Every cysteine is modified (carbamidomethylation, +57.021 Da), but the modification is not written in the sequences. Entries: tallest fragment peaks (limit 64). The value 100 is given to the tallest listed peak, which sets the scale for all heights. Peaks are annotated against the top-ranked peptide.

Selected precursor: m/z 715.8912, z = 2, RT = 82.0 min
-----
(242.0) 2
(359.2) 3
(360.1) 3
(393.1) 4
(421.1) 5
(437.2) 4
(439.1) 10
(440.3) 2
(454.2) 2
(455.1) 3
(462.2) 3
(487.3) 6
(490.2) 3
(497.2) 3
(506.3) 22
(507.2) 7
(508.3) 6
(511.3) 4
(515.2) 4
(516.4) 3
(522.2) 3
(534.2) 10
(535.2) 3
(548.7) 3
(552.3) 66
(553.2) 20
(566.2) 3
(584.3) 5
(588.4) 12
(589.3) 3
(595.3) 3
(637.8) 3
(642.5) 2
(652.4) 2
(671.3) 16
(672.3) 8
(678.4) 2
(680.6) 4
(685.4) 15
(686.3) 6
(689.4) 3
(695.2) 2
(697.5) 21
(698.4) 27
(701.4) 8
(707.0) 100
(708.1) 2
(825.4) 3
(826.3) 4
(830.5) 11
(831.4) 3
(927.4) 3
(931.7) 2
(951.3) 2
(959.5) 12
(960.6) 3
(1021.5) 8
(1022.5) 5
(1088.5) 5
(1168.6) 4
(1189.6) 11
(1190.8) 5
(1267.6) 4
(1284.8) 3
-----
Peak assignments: 359.2 = y(3) +IVK | 487.3 = y(4) +Q | 588.4 = y(5) +T | 701.4 = y(6) +L | 830.5 = y(7) +E | 959.5 = y(8) +E | 1088.5 = y(9) +E | 1189.6 = y(10) +T | 595.3 = y(10)^2+ | 242.0 = b(2) +QL | 454.2 = b(4)-H2O | 455.1 = b(4)-NH3 | 584.3 = b(5)-NH3 | 825.4 = b(7)-H2O | 826.3 = b(7)-NH3 | 927.4 = b(8)-NH3 | 1168.6 = b(10)-NH3 | 1267.6 = b(11)-NH3 | 707.0 = precursor-H2O^2+ | 589.3 = y(5) M+1 | 831.4 = y(7) M+1 | 960.6 = y(8) M+1 | 1190.8 = y(10) M+1
Leading candidate: QLTEEELTQIVK
Confidence: 0.99
Alternative assignments: -
Molecular formula: C62H107N15O23
Theoretical neutral mass: 1429.7664 Da
Intensity explained: 40%
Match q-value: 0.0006
Taxon: Thermaerobacillus caldiproteolyticus
Observed mass: 1429.768 Da

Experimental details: The sample analysed here came from Thermaerobacillus caldiproteolyticus. Protein cleavage by trypsin. Spectra were recorded on LTQ Orbitrap Elite using CID fragmentation. Expect fragment mass errors of up to 0.5 m/z.